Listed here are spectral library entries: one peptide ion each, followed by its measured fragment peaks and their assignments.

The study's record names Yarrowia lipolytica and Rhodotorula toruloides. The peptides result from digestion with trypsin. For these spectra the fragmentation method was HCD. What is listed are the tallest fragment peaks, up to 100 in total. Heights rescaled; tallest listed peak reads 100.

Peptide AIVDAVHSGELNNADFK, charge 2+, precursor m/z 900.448
peak 1231.57 100 = y11
peak 1094.51 67 = y10
peak 294.18 52 = y2
peak 1506.71 45 = b15
peak 891.44 40 = prec-H2O^2+
peak 470.26 37 = b5
peak 808.39 37 = y15^2+
peak 1007.48 33 = y9
peak 616.29 31 = y11^2+
peak 706.39 26 = b7
peak 1330.64 22 = y12
peak 157.13 20 = a2
peak 185.13 19 = b2
peak 701.34 18 = y13^2+
peak 758.86 18 = y14^2+
peak 793.42 17 = b8
peak 979.48 15 = b10
peak 1516.69 15 = y14
peak 569.33 14 = b6
peak 409.21 13 = y3
peak 399.22 13 = b4
peak 938.39 12
peak 357.18 12 = internal-ELN
peak 821.42 12 = y7
peak 1391.69 12 = b14
peak 147.11 11 = y1
peak 371.19 11
peak 1092.57 10 = b11
peak 708.33 10 = y6
peak 129.10 10 = y1-H2O
peak 1206.60 9 = b12
peak 456.25 9
peak 442.27 9 = a5
peak 286.14 9 = internal-VDA
peak 1653.78 9 = b16
peak 1320.65 8 = b13
peak 1213.56 8 = y11-H2O
peak 1401.67 8 = y13
peak 678.39 7 = a7
peak 665.82 7 = y12^2+
peak 480.25 7 = y4
peak 594.29 7 = y5
peak 607.29 6 = y11-H2O^2+
peak 110.07 6 = Imm-H
peak 1322.59 6
peak 120.08 6 = Imm-F
peak 1615.77 5 = y15
peak 1214.54 5 = y11-NH3
peak 1223.53 5
peak 130.09 5 = y1-NH3
peak 541.33 5 = a6
peak 284.20 4 = b3
peak 950.46 4 = y8
peak 799.38 4 = y15-H2O^2+
peak 1108.50 4
peak 225.10 4 = internal-HS
peak 276.17 4 = y2-H2O
peak 864.93 4 = y16^2+
peak 882.93 4
peak 850.44 3 = b9
peak 1077.48 3 = y10-NH3
peak 823.37 3
peak 749.85 3 = y14-H2O^2+
peak 1488.71 3 = b15-H2O
peak 882.44 3
peak 136.84 3
peak 753.86 3 = b15^2+
peak 1037.46 3
peak 1085.47 3
peak 660.83 3 = b13^2+
peak 638.29 3
peak 1076.50 3 = y10-H2O
peak 178.32 3
peak 745.35 3 = b15-NH3^2+
peak 801.34 3
peak 524.31 3
peak 215.10 3 = internal-VD
peak 691.30 2 = y6-NH3
peak 237.13 2 = internal-VH
peak 385.21 2 = internal-VDAV
peak 239.17 2
peak 328.19 2 = internal-IVD
peak 692.33 2 = y13-H2O^2+
peak 452.25 2 = b5-H2O
peak 258.11 2
peak 775.41 2 = b8-H2O
peak 765.43 2 = a8
peak 121.61 2
peak 661.37 2
peak 799.87 2 = y15-NH3^2+
peak 1312.63 2 = y12-H2O
peak 522.27 2
peak 696.35 2 = b14^2+
peak 167.41 2
peak 411.16 2 = internal-HSGE
peak 453.27 2
peak 381.21 2 = b4-H2O
peak 498.30 2
peak 1499.66 2 = y14-NH3
peak 308.17 2 = internal-AVH
How sure: 0.99

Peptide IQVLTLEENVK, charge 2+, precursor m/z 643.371
peak 1044.59 100 = y9
peak 242.15 96 = b2
peak 945.52 70 = y8
peak 832.44 54 = y7
peak 341.22 28 = b3
peak 225.12 21 = b2-NH3
peak 131.12 21
peak 731.40 20 = y6
peak 618.31 15 = y5
peak 577.83 15 = y10-H2O^2+
peak 489.27 13 = y4
peak 1155.63 11 = y10-NH3
peak 360.23 9 = y3
peak 178.32 7
peak 1026.58 7 = y9-H2O
peak 187.14 5 = internal-LT-CO
peak 228.13 5 = internal-QV
peak 1172.65 5 = y10
peak 898.49 4
peak 200.14 4 = internal-QV-CO
peak 362.18 4
peak 208.10 4
peak 147.11 4 = y1
peak 215.14 4 = internal-LT
peak 686.34 4
peak 799.42 4
peak 175.12 4
peak 668.33 4
peak 243.13 4
peak 324.19 3 = b3-NH3
peak 1054.57 3
peak 214.15 3 = a2
peak 927.52 3 = y8-H2O
peak 116.06 3
peak 178.33 3
peak 242.12 3
peak 213.16 3 = internal-VL
peak 130.09 3 = y1-NH3
peak 296.20 3 = internal-VLT-H2O
peak 314.21 3 = internal-VLT
peak 910.49 3
peak 120.08 3
peak 782.39 3
peak 599.29 3
peak 471.26 3 = y4-H2O
peak 185.17 3 = internal-VL-CO
peak 343.20 2 = y3-NH3
peak 457.26 2 = internal-LTLE
peak 183.11 2
peak 116.07 2
peak 1294.25 2
peak 373.13 2 = internal-EEN
peak 129.10 2 = y1-H2O
peak 625.32 2
peak 265.12 2
peak 928.51 2 = y8-NH3
peak 246.18 2 = y2
peak 210.12 2
peak 158.09 2
peak 196.25 2
peak 215.83 2
peak 150.95 2
peak 110.07 1
peak 123.79 1
peak 112.37 1
How sure: 0.99

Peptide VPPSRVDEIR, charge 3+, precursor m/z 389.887
peak 486.27 100 = y8^2+
peak 356.86 36 = y9^3+
peak 534.79 24 = y9^2+
peak 288.20 16 = y2
peak 684.33 9 = internal-PSRVDE
peak 169.13 9 = a2
peak 175.12 8 = y1
peak 311.86 7
peak 477.75 6 = y8-NH3^2+
peak 555.29 5 = internal-PSRVD
peak 417.24 4 = y3
peak 526.28 4 = y9-NH3^2+
peak 197.13 4 = b2
peak 477.26 4 = y8-H2O^2+
peak 437.74 4 = y7^2+
peak 486.18 4
peak 178.31 3
peak 178.33 3
peak 179.94 3
peak 781.38 3
peak 329.86 3
peak 534.71 2
peak 294.84 2
peak 647.33 2
peak 857.46 2 = y7-NH3
peak 538.65 2
peak 361.85 2
peak 612.46 2
peak 631.34 2 = y5
peak 110.07 2
peak 155.48 2
peak 129.10 1
peak 133.33 1
peak 111.35 1
peak 113.03 1
peak 120.08 1
How sure: 0.99

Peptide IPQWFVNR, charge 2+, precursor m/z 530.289
peak 473.75 100 = y7^2+
peak 721.38 31 = y5
peak 849.43 23 = y6
peak 226.12 12 = internal-PQ
peak 946.49 12 = y7
peak 535.30 11 = y4
peak 465.23 9 = y7-NH3^2+
peak 416.22 8
peak 183.15 4 = a2
peak 211.14 4 = b2
peak 832.42 4
peak 388.23 4 = y3
peak 289.16 3 = y2
peak 412.20 3 = internal-PQW
peak 339.20 2 = b3
peak 425.22 2 = y6^2+
peak 198.12 2 = internal-PQ-CO
peak 199.18 2
peak 175.12 2 = y1
peak 520.80 2
peak 115.09 1
peak 525.28 1 = b4
peak 321.19 1 = b3-H2O
peak 559.27 1 = internal-PQWF
peak 120.08 1 = Imm-F
How sure: 0.99